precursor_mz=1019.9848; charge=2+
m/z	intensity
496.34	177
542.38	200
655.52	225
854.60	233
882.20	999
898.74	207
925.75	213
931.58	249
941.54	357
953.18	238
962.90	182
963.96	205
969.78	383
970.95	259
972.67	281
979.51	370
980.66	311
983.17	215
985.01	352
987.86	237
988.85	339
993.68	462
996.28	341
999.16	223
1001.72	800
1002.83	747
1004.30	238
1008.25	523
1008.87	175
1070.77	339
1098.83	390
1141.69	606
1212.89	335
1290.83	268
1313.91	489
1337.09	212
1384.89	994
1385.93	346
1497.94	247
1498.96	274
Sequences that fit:
1. LYHQIATAAESGWDFSSR, 99%
Modifications: none | Elemental formula: C91H131N25O29 | Calculated monoisotopic mass: 2037.9545 Da | Error: +0.3 ppm | Share of listed intensity explained: 50% | Stretches of unproven order: L1-Y2, H3-Q4, G12-D14, F15-R18
Fragment assignments: 496.34 = y4, 542.38 = b4, 655.52 = b5, 854.60 = y7, 882.20 = y16(2+), 898.74 = b8, 941.54 = y8, 969.78 = b9, 970.95 = b9+i, 1070.77 = y9, 1098.83 = b10, 1141.69 = y10, 1212.89 = y11, 1313.91 = y12, 1384.89 = y13, 1385.93 = y13+i, 1497.94 = y14, 1498.96 = y14+i

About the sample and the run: The origin of the sample is Selaginella moellendorffii. The sample: run type: fraction series; material: green tissue; extract: native protein extract, size exclusion chromatography; fraction: SEC fraction 30. The enzyme used for digestion was trypsin. The experiment used Orbitrap Fusion Lumos as its mass spectrometer. Fragments were measured at unit resolution, so match them within 0.5 m/z.